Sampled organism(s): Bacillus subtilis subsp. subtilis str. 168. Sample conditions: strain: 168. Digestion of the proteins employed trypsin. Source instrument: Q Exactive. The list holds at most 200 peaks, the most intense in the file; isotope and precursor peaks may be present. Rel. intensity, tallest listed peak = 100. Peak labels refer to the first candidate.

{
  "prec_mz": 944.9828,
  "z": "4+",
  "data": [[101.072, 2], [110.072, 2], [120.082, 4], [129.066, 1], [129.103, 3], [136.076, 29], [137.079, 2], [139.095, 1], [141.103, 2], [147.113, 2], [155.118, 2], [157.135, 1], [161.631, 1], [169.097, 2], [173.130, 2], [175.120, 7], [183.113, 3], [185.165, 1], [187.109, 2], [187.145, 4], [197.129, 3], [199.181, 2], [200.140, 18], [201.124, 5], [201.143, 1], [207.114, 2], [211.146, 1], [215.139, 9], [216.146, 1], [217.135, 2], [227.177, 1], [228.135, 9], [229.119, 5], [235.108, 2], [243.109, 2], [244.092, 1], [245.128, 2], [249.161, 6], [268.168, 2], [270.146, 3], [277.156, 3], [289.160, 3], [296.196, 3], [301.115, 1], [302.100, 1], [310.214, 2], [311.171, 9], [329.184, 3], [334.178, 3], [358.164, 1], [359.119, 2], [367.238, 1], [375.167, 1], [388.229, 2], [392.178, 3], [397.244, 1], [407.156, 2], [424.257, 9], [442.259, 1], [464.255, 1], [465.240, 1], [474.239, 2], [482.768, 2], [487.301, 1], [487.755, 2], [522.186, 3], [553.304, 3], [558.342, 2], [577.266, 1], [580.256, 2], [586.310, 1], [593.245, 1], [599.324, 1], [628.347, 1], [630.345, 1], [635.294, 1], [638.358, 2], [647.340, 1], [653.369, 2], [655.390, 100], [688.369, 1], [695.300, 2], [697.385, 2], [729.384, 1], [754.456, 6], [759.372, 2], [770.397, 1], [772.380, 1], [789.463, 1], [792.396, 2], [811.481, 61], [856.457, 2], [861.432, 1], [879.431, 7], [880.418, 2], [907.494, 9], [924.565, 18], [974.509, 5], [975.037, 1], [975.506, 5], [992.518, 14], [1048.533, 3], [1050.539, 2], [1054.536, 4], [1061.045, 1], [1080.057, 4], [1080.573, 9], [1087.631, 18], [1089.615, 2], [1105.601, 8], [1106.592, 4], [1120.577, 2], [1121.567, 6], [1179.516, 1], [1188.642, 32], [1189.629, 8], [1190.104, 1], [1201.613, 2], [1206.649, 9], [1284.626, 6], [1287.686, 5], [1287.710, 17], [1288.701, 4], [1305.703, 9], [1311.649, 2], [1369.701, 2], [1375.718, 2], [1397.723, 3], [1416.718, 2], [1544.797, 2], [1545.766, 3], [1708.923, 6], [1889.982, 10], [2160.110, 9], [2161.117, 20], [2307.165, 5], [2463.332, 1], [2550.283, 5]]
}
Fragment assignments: 655.390 y6; 811.481 y8; 1188.642 b11-H2O; 136.076 imm(Y); 1087.631 y10; 924.565 y9; 1287.710 b12-H2O; 992.518 b9; 1206.649 b11; 215.139 int. LT; 1305.703 b12; 1189.629 b11-NH3; 1105.601 b10; 175.120 y1; 879.431 b8; 754.456 y7; 249.161 int. YL-CO; 201.124 int. SI; 229.119 int. LD; 975.506 b9-NH3; 974.509 b9-H2O; 187.145 int. LT-CO; 183.113 int. SI-H2O; 289.160 y2; 197.129 int. VP; 553.304 b10++; 334.178 int. YIG; 277.156 int. YL; 169.097 int. PA; 187.109 int. VS; 388.229 y3; 638.358 y6-NH3; 487.755 b9-H2O++; 1544.797 y15; 199.181 int. IL-CO; 359.119 int. GADD; 558.342 y5; 141.103 int. PA-CO; 1375.718 b13-NH3; 110.072 imm(H); 268.168 int. VPA; 792.396 b7; 653.369 b12++; 173.130 int. SI-CO; 101.072 imm(Q); 137.079 imm(Y) isotope; 407.156 int. YGAD; 1061.045 y20++; 487.301 y4; 861.432 b8-H2O; 302.100 int. ADD; 157.135 a2; 244.092 int. NE; 227.177 int. IL; 688.369 b13-NH3++; 301.115 int. DGQ; 129.066 int. GA
Peptide matches: {"AILHNENSILTVSTYLDGQYGADDVYIGVPAVVNR": 0.99}
Modifications: none; Molecular formula: C168H262N44O55; Theoretical neutral mass: 3775.9057 Da; Precursor mass error: -1.0 ppm; Share of listed intensity explained: 64%; Bond coverage: 18 of 34; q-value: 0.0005; Protein: L-lactate dehydrogenase (ldh, P13714); Species: Bacillus subtilis; Measured neutral mass: 3775.902 Da